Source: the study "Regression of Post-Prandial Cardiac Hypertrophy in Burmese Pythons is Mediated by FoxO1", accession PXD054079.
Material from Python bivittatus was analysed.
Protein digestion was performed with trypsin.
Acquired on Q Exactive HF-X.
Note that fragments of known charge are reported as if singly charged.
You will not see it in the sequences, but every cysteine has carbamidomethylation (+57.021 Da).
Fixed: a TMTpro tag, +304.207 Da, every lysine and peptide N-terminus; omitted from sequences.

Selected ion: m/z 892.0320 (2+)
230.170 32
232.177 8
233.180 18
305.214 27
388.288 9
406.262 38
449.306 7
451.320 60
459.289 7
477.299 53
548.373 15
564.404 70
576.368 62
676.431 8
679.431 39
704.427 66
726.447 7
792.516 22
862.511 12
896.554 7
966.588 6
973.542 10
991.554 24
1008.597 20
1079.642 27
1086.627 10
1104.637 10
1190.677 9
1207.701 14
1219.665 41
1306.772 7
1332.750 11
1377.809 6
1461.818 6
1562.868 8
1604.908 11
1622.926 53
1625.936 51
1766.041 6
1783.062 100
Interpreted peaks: 451.320 = y_1, 564.404 = y_2, 679.431 = y_3, 792.516 = y_4, 1079.642 = y_6, 1207.701 = y_7, 1306.772 = y_8, 1377.809 = y_9, 406.262 = b_1, 477.299 = b_2, 576.368 = b_3, 704.427 = b_4, 991.554 = b_6, 1104.637 = b_7, 1219.665 = b_8, 1332.750 = b_9, 1190.677 = y_7-NH3, 459.289 = b_2-H2O, 973.542 = b_6-H2O, 1086.627 = b_7-H2O, 449.306 = a_2, 548.373 = a_3, 676.431 = a_4, 1783.062 = parent, 305.214 = intact tag
Suggested sequence: TAVQWTIDLK
Confidence: 99%
Not ruled out: none found
Modified residues: only the fixed ones; Calculated mass: 1782.0537 Da; Precursor mass error: -2.4 ppm; Share of listed intensity explained: 74%; Cleavages seen: 8 of 9; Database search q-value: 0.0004; Source protein: Peroxisomal multifunctional enzyme type 2 (HSD17B4, A0A9F2N745); Organism: Python bivittatus; Order taken from the database: W5-T6